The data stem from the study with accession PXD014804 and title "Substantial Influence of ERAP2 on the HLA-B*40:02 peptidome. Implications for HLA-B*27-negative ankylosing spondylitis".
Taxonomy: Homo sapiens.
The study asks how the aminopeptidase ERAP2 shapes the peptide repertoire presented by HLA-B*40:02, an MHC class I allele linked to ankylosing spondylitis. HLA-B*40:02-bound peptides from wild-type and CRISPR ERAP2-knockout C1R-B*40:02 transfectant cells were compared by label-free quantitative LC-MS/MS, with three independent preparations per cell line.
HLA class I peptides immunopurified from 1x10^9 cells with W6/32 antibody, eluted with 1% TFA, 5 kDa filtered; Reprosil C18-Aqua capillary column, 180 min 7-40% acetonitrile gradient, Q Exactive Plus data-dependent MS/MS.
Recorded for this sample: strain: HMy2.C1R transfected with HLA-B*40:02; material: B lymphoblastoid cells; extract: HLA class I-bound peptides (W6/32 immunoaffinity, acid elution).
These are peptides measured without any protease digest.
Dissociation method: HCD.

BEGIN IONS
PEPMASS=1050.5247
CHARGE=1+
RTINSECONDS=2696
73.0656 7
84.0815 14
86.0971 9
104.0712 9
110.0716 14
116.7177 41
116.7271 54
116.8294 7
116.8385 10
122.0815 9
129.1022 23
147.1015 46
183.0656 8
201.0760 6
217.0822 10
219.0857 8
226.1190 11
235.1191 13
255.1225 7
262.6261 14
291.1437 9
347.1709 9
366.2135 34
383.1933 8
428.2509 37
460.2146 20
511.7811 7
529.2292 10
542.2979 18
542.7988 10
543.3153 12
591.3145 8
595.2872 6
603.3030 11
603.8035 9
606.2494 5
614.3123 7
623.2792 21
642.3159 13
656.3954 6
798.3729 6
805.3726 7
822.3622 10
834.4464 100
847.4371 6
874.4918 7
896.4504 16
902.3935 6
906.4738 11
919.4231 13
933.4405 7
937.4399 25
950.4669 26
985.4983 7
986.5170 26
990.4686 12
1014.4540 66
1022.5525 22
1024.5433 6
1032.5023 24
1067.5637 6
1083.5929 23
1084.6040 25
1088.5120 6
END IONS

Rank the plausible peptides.
#1 SESRYPQAL [0.99]

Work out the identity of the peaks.
y7 = 834.45; y4 = 428.25; p-H2O = 1032.50; b5 = 623.28; b4 = 460.21; b8 = 919.42; b2 = 217.08; immonium L/I = 86.10; y5 = 591.31; b8-NH3 = 902.39; a5 = 595.29; b5-NH3 = 606.25